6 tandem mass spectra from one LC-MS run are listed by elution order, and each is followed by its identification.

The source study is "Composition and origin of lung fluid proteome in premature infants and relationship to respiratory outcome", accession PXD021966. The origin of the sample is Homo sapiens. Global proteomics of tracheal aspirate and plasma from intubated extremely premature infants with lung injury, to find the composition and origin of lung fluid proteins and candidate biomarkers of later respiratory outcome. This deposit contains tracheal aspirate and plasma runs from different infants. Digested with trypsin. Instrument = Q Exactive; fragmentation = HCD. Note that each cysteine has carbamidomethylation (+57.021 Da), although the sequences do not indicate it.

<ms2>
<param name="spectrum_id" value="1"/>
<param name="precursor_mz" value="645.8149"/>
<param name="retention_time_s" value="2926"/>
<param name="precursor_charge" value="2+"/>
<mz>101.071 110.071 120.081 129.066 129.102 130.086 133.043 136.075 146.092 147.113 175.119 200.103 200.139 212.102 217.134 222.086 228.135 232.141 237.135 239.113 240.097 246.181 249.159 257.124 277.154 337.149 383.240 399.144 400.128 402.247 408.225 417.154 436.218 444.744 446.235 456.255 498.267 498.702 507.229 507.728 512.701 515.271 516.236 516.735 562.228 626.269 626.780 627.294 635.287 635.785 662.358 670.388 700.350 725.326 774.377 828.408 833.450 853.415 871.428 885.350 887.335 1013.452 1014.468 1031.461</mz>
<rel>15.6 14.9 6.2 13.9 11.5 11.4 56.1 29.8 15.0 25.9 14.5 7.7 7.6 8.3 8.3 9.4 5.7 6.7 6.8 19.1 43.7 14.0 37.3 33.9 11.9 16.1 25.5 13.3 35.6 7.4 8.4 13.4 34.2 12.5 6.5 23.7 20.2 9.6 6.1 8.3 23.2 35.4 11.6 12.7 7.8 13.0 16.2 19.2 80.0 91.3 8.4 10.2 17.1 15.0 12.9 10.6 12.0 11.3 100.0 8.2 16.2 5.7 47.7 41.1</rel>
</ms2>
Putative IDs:
  LYGEQGQPWGR | 85%
PTMs: none
Elemental formula: C58H83N17O17
Precursor mass error: -0.0 ppm
Protein match: Integrin alpha-M (ITGAM, P11215)
Position in protein: 509-519
Matched peaks: [(101.07, "imm. Q"), (136.08, "imm. Y"), (175.12, "y1"), (232.14, "y2"), (249.16, "a2"), (277.15, "b2"), (515.27, "y4"), (700.35, "y6"), (828.41, "y7"), (1014.47, "y9")]

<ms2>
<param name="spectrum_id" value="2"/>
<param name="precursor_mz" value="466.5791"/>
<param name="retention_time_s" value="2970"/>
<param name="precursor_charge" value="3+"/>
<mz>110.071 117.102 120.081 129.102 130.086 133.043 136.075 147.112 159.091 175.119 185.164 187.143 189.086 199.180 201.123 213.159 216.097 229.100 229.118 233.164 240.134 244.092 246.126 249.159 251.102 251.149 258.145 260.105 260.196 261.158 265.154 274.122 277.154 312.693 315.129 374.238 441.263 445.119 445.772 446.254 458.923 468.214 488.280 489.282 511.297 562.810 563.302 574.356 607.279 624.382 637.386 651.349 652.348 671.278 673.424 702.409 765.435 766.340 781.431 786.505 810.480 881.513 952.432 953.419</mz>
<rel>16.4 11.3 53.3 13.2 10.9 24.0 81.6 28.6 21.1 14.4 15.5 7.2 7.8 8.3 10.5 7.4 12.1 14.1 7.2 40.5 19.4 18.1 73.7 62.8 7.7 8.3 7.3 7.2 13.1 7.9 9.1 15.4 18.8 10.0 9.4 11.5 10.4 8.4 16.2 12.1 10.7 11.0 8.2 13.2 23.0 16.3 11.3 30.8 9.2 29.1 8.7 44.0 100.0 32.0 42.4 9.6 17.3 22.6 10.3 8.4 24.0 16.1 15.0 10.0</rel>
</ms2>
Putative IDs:
  CLNEASVLHNLK | 99%
PTMs: only the fixed ones
Elemental formula: C59H100N18O19S
Precursor mass error: +1.6 ppm
Matched peaks: [(110.07, "imm. H"), (129.10, "y1-H2O"), (130.09, "y1-NH3"), (133.04, "a1"), (147.11, "y1"), (240.13, "internal ASV-H2O"), (246.13, "a2"), (258.15, "internal ASV"), (260.20, "y2"), (274.12, "b2"), (312.69, "y5++"), (315.13, "internal NEA"), (374.24, "y3"), (441.26, "y8++"), (511.30, "y4"), (562.81, "y10++"), (624.38, "y5"), (810.48, "y7"), (881.51, "y8")]

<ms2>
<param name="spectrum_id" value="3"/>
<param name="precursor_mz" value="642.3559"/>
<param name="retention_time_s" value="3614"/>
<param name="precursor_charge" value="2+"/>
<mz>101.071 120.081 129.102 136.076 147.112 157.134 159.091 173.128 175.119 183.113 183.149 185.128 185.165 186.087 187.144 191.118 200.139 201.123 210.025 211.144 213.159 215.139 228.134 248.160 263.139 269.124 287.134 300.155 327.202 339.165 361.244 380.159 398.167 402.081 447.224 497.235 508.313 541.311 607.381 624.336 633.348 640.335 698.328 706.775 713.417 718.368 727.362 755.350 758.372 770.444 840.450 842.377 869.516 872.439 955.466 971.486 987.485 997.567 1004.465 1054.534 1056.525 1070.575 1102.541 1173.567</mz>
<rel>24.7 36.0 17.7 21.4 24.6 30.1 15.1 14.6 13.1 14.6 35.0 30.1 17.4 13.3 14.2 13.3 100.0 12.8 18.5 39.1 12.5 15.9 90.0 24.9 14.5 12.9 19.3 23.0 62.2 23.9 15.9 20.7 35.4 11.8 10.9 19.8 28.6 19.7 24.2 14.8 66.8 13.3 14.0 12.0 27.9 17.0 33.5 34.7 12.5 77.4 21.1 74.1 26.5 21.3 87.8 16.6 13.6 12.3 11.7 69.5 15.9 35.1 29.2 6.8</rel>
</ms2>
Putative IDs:
  QGTQVYVFLTK | 99%
PTMs: none
Elemental formula: C60H94N14O17
Precursor mass error: +4.0 ppm
Protein match: Hemopexin (HPX, P02790)
Position in protein: 322-332
Matched peaks: [(101.07, "a1"), (120.08, "imm. F"), (129.10, "y1-H2O"), (136.08, "imm. Y"), (147.11, "y1"), (186.09, "b2"), (248.16, "y2"), (269.12, "b3-H2O"), (287.13, "b3"), (361.24, "y3"), (398.17, "b4-NH3"), (497.24, "b5-NH3"), (508.31, "y4"), (607.38, "y5"), (633.35, "precursor-H2O++"), (770.44, "y6"), (869.52, "y7"), (997.57, "y8")]

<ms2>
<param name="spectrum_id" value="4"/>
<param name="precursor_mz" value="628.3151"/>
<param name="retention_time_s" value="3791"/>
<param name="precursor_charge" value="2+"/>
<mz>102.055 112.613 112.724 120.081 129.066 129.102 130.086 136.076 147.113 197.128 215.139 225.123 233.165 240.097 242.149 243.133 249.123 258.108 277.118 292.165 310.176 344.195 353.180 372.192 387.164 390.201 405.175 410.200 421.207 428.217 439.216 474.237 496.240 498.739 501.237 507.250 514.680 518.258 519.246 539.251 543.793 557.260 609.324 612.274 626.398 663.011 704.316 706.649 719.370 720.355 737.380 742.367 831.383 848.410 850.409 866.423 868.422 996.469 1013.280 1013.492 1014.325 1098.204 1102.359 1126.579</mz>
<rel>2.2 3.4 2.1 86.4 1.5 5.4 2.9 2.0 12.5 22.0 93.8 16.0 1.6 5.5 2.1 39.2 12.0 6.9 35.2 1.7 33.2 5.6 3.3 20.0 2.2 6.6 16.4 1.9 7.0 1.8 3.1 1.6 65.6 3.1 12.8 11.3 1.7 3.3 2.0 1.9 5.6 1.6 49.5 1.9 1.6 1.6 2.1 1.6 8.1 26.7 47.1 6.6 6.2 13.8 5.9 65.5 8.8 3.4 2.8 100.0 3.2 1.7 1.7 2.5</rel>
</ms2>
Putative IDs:
  ELFEQLGEYK | 99%
PTMs: none
Elemental formula: C58H86N12O19
Precursor mass error: +1.9 ppm
Protein match: Albumin (ALB, P02768)
Position in protein: 417-426
Matched peaks: [(102.06, "a1"), (120.08, "imm. F"), (129.10, "y1-H2O"), (130.09, "y1-NH3"), (136.08, "imm. Y"), (147.11, "y1"), (215.14, "a2"), (225.12, "b2-H2O"), (240.10, "internal EQ-H2O"), (242.15, "internal QL"), (243.13, "b2"), (249.12, "internal FE-CO"), (258.11, "internal EQ"), (277.12, "internal FE"), (292.17, "y2-H2O"), (310.18, "y2"), (372.19, "b3-H2O"), (387.16, "internal FEQ-H2O"), (390.20, "b3"), (405.18, "internal FEQ"), (421.21, "y3-H2O"), (439.22, "y3"), (496.24, "y4"), (498.74, "y8-NH3++"), (501.24, "b4-H2O"), (507.25, "y8++"), (518.26, "internal LFEQ"), (519.25, "b4"), (609.32, "y5"), (719.37, "y6-H2O"), (720.36, "y6-NH3"), (737.38, "y6"), (848.41, "y7-H2O"), (866.42, "y7"), (996.47, "y8-NH3"), (1013.49, "y8"), (1126.58, "y9")]

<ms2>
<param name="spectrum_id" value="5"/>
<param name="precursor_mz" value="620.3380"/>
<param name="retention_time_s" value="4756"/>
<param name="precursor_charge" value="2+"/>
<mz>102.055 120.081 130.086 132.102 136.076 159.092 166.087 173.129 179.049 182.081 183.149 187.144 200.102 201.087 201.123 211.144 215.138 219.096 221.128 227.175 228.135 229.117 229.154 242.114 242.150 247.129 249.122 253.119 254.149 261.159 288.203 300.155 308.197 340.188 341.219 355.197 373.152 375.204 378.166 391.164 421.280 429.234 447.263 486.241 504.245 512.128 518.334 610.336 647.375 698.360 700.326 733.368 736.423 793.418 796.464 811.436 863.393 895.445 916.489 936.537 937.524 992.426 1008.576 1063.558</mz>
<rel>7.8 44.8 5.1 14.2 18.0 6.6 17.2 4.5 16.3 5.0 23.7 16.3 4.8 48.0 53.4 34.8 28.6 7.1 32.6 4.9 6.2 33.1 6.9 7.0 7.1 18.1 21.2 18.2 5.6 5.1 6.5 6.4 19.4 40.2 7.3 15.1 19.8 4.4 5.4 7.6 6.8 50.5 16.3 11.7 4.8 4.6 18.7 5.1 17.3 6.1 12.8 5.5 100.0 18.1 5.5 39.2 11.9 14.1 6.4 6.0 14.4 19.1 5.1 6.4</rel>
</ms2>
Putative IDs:
  ITGTMPPLPLEA | 90%
PTMs: none
Elemental formula: C56H94N12O17S
Precursor mass error: +2.7 ppm
Protein match: Monocyte differentiation antigen CD14 (CD14, P08571)
Position in protein: 128-139
Matched peaks: [(102.06, "imm. E"), (187.14, "a2"), (201.09, "y2-H2O"), (215.14, "b2"), (219.10, "y2"), (254.15, "b3-H2O"), (308.20, "internal PPL"), (340.19, "internal PLE"), (355.20, "b4-H2O"), (391.16, "internal TGTM"), (421.28, "internal PLPL"), (429.23, "y4"), (486.24, "b5-H2O"), (504.25, "b5"), (518.33, "internal PPLPL"), (647.38, "internal PPLPLE"), (736.42, "y7"), (811.44, "b8")]

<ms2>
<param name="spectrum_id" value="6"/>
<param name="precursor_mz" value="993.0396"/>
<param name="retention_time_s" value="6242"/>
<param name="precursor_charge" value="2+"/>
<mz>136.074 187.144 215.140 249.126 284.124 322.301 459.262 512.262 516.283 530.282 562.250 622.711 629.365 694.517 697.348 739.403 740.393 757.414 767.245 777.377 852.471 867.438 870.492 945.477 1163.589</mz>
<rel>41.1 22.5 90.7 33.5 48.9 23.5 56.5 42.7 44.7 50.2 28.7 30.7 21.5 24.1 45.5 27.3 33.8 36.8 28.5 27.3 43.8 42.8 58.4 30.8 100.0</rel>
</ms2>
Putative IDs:
  TITDVINIGIGGSDLGPLMV | 90%
PTMs: none
Elemental formula: C87H149N21O29S
Precursor mass error: +4.8 ppm
Protein match: Glucose-6-phosphate isomerase (GPI, P06744)
Position in protein: 148-167
Matched peaks: [(187.14, "a2"), (215.14, "b2"), (249.13, "y2"), (459.26, "y4"), (516.28, "y5"), (530.28, "b5"), (629.37, "y6"), (739.40, "b7-H2O"), (757.41, "b7"), (852.47, "b8-H2O"), (870.49, "b8"), (945.48, "y10")]